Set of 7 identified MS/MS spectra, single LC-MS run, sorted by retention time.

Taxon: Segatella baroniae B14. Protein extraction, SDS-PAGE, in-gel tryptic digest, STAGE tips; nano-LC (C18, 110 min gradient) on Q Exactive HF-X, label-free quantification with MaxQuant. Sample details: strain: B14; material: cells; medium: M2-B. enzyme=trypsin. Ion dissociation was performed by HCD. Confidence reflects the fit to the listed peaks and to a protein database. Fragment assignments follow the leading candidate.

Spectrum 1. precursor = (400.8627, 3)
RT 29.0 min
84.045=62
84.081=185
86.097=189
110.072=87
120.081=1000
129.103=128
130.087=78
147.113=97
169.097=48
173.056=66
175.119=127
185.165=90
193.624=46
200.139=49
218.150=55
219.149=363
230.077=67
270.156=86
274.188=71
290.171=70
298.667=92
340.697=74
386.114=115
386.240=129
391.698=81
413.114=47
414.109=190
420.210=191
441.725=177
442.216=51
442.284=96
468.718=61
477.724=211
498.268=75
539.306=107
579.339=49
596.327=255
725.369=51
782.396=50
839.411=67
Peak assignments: 175.119: y1, 274.188: y2, 539.306: y4, 270.156: y4(2+), 596.327: y5, 298.667: y5(2+), 725.369: y6, 782.396: y7, 391.698: y7(2+), 839.411: y8, 420.210: y8(2+), 477.724: y9(2+), 468.718: y9-H2O(2+), 219.149: a2, 173.056: int. DG, 230.077: int. DGG, 84.045: E-H2O immonium, 110.072: H immonium, 120.081: F immonium
First choice: FVDGGEGHQVR
P(correct): 99%
Also possible: none
Matched intensity: 60% | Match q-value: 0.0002 | Organism: Segatella baroniae | Neutral mass: 1199.566 Da

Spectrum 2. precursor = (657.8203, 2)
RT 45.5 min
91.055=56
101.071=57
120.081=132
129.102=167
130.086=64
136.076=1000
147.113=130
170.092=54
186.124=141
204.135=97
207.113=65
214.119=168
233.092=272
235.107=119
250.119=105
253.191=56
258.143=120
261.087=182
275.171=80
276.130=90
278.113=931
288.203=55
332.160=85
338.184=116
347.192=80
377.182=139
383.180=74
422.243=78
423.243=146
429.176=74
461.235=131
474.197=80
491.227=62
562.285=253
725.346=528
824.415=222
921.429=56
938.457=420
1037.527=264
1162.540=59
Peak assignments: 147.113: y1, 347.192: y3, 461.235: y4, 562.285: y5, 725.346: y6, 824.415: y7, 938.457: y8, 1037.527: y9, 278.113: b2, 377.182: b3, 491.227: b4, 129.102: y1-H2O, 130.086: y1-NH3, 258.143: y2-H2O, 921.429: y8-NH3, 261.087: b2-NH3, 474.197: b4-NH3, 250.119: a2, 186.124: int. NV-CO, 214.119: int. NV, 136.076: Y immonium
First choice: YNVNVYTNAEK
P(correct): 99%
Also possible: none
Matched intensity: 75% | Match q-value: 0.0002 | Organism: Segatella baroniae | Neutral mass: 1313.626 Da

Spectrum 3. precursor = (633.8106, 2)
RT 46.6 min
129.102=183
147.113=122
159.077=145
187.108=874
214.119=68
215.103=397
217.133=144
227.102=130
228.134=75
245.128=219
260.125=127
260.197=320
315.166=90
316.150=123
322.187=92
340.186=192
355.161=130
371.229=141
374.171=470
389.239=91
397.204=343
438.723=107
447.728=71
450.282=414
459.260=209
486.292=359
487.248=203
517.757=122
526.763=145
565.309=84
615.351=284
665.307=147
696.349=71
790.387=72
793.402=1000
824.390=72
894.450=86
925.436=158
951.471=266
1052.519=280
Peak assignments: 147.113: y1, 450.282: y3, 565.309: y4, 696.349: y5, 793.402: y6, 397.204: y6(2+), 894.450: y7, 447.728: y7(2+), 951.471: y8, 1052.519: y9, 526.763: y9(2+), 215.103: b2, 316.150: b3, 129.102: y1-H2O, 438.723: y7-H2O(2+), 517.757: y9-H2O(2+), 355.161: b4-H2O, 187.108: a2, 159.077: int. TG, 260.125: int. TGT
First choice: DVTGTPMDFRK
P(correct): 99%
Also possible: none
Matched intensity: 59% | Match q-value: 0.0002 | Organism: Segatella baroniae | Neutral mass: 1265.607 Da

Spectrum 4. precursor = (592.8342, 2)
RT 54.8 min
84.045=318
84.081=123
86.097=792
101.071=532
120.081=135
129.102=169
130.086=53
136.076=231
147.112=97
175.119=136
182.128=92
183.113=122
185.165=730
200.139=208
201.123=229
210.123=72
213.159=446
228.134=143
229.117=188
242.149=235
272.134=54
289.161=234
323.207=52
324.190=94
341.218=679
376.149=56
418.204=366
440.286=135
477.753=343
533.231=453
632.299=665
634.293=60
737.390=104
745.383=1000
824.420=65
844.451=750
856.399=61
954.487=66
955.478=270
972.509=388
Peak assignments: 175.119: y1, 289.161: y2, 418.204: y3, 533.231: y4, 632.299: y5, 745.383: y6, 844.451: y7, 972.509: y8, 213.159: b2, 341.218: b3, 440.286: b4, 272.134: y2-NH3, 955.478: y8-NH3, 477.753: y8-H2O(2+), 323.207: b3-H2O, 324.190: b3-NH3, 185.165: a2, 200.139: int. QV-CO, 228.134: int. QV, 242.149: int. LQ, 84.045: E-H2O immonium, 86.097: L/I immonium, 101.071: Q immonium
First choice: VLQVLVDENR
P(correct): 99%
Also possible: none
Matched intensity: 82% | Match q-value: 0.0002 | Organism: Segatella baroniae | Neutral mass: 1183.654 Da

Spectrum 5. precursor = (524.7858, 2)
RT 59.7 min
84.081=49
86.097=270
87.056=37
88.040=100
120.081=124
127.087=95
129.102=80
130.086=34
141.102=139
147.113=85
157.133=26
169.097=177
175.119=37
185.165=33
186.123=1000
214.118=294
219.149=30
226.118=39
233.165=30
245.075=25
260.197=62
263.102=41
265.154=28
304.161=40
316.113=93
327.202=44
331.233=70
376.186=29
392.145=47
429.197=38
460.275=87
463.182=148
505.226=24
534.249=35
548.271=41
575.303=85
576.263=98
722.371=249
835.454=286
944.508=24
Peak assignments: 147.113: y1, 260.197: y2, 331.233: y3, 460.275: y4, 575.303: y5, 722.371: y6, 835.454: y7, 214.118: b2, 327.202: b3, 129.102: y1-H2O, 130.086: y1-NH3, 87.056: a1, 186.123: a2, 245.075: int. DE, 263.102: int. FD, 316.113: int. DEA, 376.186: int. IFD, 392.145: int. FDE, 429.197: int. DEAI, 463.182: int. FDEA, 505.226: int. IFDE, 84.081: K-NH3 immonium, 86.097: L/I immonium, 88.040: D immonium, 120.081: F immonium
First choice: NVIFDEAIK
P(correct): 99%
Also possible: none
Matched intensity: 80% | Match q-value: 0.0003 | Organism: Segatella baroniae | Neutral mass: 1047.557 Da

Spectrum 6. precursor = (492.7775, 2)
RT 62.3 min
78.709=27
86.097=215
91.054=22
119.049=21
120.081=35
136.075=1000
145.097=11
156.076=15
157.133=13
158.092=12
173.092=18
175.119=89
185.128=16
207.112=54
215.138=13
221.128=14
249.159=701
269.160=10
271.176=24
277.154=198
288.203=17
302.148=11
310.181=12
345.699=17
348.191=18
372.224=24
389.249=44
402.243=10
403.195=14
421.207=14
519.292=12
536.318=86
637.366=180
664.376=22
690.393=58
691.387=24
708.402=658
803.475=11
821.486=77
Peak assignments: 175.119: y1, 288.203: y2, 389.249: y3, 536.318: y4, 637.366: y5, 708.402: y6, 821.486: y7, 277.154: b2, 348.191: b3, 158.092: y1-NH3, 271.176: y2-NH3, 372.224: y3-NH3, 519.292: y4-NH3, 310.181: y5-H2O(2+), 690.393: y6-H2O, 345.699: y6-H2O(2+), 803.475: y7-H2O, 402.243: y7-H2O(2+), 249.159: a2, 145.097: int. AT-CO, 157.133: int. LA-CO, 173.092: int. AT, 185.128: int. LA, 215.138: int. TL, 421.207: int. ATFT, 86.097: L/I immonium, 120.081: F immonium, 136.075: Y immonium
First choice: YLATFTLR
P(correct): 99%
Also possible: none
Matched intensity: 94% | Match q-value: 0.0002 | Organism: Segatella baroniae | Neutral mass: 983.540 Da

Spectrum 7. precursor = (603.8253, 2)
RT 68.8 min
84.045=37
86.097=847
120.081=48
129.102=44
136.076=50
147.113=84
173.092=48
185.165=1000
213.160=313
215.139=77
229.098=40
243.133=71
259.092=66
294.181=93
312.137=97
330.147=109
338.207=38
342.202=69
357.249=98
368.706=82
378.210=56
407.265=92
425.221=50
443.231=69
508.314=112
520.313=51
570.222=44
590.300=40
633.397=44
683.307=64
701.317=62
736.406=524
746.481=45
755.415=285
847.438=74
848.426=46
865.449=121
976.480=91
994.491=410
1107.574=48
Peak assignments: 147.113: y1, 294.181: y2, 407.265: y3, 508.314: y4, 736.406: y6, 368.706: y6(2+), 865.449: y7, 994.491: y8, 1107.574: y9, 213.160: b2, 342.202: b3, 129.102: y1-H2O, 847.438: y7-H2O, 848.426: y7-NH3, 976.480: y8-H2O, 185.165: a2, 215.139: int. TL, 229.098: int. PM, 243.133: int. IE, 259.092: int. EE, 312.137: int. PMT-H2O, 330.147: int. PMT, 443.231: int. PMTL, 590.300: int. PMTLF, 84.045: E-H2O immonium, 86.097: L/I immonium, 120.081: F immonium
First choice: VIEEPMTLFK
P(correct): 99%
Also possible: none
Matched intensity: 83% | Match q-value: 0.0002 | Organism: Segatella baroniae | Neutral mass: 1205.636 Da